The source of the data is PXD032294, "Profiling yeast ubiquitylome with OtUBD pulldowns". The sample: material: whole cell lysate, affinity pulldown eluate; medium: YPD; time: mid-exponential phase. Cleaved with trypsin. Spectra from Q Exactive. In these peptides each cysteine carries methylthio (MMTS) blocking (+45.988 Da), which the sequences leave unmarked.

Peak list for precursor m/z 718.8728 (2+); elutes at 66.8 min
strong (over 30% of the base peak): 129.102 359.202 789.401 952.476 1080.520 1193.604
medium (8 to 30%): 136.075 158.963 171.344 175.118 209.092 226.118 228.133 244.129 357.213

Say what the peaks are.
imm Y = 136.075, y1 = 175.118, b2-H2O = 226.118, b2 = 244.129, b3 = 357.213, y3 = 359.202, y7 = 789.401, y8 = 952.476, y9 = 1080.520, y10 = 1193.604

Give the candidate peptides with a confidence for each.
* DKLQYETSIPSR (confidence 0.99)

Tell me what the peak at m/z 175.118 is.
The identity of the m/z 175.118 peak is y1: the last residue (R), charge 1+.